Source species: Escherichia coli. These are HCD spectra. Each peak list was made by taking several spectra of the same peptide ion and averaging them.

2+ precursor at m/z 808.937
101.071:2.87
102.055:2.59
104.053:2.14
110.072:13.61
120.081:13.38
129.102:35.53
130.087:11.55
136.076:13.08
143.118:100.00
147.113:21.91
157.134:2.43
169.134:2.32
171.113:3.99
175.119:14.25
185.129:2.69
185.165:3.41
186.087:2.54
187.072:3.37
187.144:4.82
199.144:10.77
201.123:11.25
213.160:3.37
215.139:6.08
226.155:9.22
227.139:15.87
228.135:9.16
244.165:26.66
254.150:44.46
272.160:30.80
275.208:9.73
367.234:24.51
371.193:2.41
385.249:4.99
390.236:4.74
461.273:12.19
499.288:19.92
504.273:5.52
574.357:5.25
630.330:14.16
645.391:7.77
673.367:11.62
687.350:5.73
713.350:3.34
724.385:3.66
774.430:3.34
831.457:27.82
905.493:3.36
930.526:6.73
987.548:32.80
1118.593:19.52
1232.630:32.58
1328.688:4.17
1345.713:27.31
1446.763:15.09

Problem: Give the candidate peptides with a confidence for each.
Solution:
- (cam)-ITLNMGVGEAIADKK (prob. 99%)

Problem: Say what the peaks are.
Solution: 102.055 (E immonium), 104.053 (M immonium), 129.102 (y1-H2O), 130.087 (y1-NH3), 143.118 (a1), 147.113 (y1), 157.134 (internal-AI-CO), 171.113 (b1), 185.129 (internal-AI), 187.072 (internal-GE), 187.144 (internal-TL-CO), 215.139 (internal-TL), 228.135 (internal-LN), 244.165 (a2), 254.150 (b2-H2O), 272.160 (b2), 275.208 (y2), 367.234 (b3-H2O), 371.193 (internal-GEAI), 385.249 (b3), 390.236 (y3), 461.273 (y4), 499.288 (b4), 574.357 (y5), 630.330 (b5), 645.391 (y6), 673.367 (y13 2+), 687.350 (b6), 774.430 (y7), 831.457 (y8), 930.526 (y9), 987.548 (y10), 1118.593 (y11), 1232.630 (y12), 1328.688 (y13-NH3), 1345.713 (y13), 1446.763 (y14)

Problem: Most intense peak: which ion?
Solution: m/z 143.118, ion a1, the first residue (I), charge 1+, minus CO.